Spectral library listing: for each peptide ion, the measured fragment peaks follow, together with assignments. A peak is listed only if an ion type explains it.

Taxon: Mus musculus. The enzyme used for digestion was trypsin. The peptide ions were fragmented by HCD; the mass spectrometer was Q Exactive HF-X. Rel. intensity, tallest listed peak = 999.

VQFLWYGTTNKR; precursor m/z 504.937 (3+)
101.071 ... 120 Q immonium, 120.081 ... 999 F immonium, 136.076 ... 509 Y immonium,
159.092 ... 679 W immonium, 175.120 ... 423 y1, 200.139 ... 131 a2,
211.108 ... 151 b2-NH3, 228.135 ... 424 b2, 420.220 ... 121 y7++,
488.283 ... 518 b4, 513.257 ... 240 y8++, 569.806 ... 170 y9++,
619.355 ... 154 y5, 676.374 ... 485 y6, 698.859 ... 148 y11-NH3++,
839.438 ... 436 y7, 1025.514 ... 225 y8
Assignment confidence: very strong

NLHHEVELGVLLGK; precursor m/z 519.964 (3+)
102.055 ... 377 E immonium, 110.072 ... 516 H immonium, 129.103 ... 695 y1-H2O,
130.087 ... 213 y1-NH3, 147.113 ... 400 y1, 186.124 ... 191 y2-H2O,
200.140 ... 696 a2, 204.135 ... 660 y2, 270.181 ... 308 int. LGV,
307.143 ... 197 b5-H2O++, 316.151 ... 383 b5++, 317.219 ... 496 y3,
365.686 ... 285 b6++, 430.207 ... 539 b7++, 430.303 ... 441 y4,
515.257 ... 273 b9++, 529.371 ... 163 y5, 586.393 ... 999 y6,
631.294 ... 384 b5, 665.877 ... 219 y12++, 699.478 ... 441 y7,
730.363 ... 208 b6, 828.523 ... 274 y8, 859.404 ... 396 b7
Assignment confidence: very strong

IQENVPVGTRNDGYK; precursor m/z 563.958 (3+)
101.072 ... 171 Q immonium, 102.055 ... 295 E immonium, 129.103 ... 955 y1-H2O,
130.087 ... 180 y1-NH3, 136.077 ... 255 Y immonium, 147.113 ... 360 y1,
225.124 ... 163 b2-NH3, 242.151 ... 456 b2, 367.199 ... 265 y3,
553.784 ... 999 y10++, 603.318 ... 188 y11++, 724.860 ... 925 y13++,
780.382 ... 438 y14-NH3++, 788.886 ... 170 y14++, 910.439 ... 156 y8,
1106.567 ... 547 y10
Assignment confidence: very strong

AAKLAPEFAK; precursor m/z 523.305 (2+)
102.056 ... 106 E immonium, 115.087 ... 80 a2, 120.081 ... 195 F immonium,
129.103 ... 999 y1-H2O, 130.087 ... 128 y1-NH3, 147.113 ... 292 y1,
200.140 ... 119 y2-H2O, 384.262 ... 131 b4, 591.314 ... 332 y5,
662.352 ... 356 y6, 775.433 ... 372 y7
Assignment confidence: very strong